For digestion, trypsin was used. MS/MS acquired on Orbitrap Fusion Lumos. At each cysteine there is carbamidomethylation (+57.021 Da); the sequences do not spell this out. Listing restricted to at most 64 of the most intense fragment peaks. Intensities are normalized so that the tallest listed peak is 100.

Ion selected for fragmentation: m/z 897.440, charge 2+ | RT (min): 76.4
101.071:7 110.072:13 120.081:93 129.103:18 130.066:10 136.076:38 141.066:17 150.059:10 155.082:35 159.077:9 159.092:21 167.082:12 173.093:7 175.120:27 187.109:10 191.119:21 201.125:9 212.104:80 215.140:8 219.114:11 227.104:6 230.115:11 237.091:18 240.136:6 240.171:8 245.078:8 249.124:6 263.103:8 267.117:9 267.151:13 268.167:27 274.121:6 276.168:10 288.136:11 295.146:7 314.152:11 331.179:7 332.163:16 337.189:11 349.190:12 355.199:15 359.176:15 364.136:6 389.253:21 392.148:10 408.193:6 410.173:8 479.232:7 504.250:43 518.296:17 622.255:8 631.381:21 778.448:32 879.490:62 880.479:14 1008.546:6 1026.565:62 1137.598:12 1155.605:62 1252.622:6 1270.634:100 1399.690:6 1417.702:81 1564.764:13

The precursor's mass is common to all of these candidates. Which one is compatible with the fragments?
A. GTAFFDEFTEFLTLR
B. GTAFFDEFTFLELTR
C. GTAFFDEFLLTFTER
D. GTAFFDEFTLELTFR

B, sequence GTAFFDEFTFLELTR.

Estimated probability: 99%
Matched peaks: 175.120 (y1); 276.168 (y2); 389.253 (y3); 518.296 (y4); 631.381 (y5); 778.448 (y6); 879.490 (y7); 1026.565 (y8); 1155.605 (y9); 1270.634 (y10); 1417.702 (y11); 1564.764 (y12); 159.077 (b2); 230.115 (b3); 1008.546 (y8-H2O); 1137.598 (y9-H2O); 1252.622 (y10-H2O); 1399.690 (y11-H2O); 141.066 (b2-H2O); 212.104 (b3-H2O); 359.176 (b4-H2O); 155.082 (int(TA-H2O)); 173.093 (int(TA)); 191.119 (int(AF-CO)); 215.140 (int(LT)); 219.114 (int(AF)); 245.078 (int(DE)); 249.124 (int(FT)); 263.103 (int(FD)); 267.151 (int(FF-CO)); 295.146 (int(FF)); 392.148 (int(FDE)); 410.173 (int(FFD)); 120.081 (imm(F))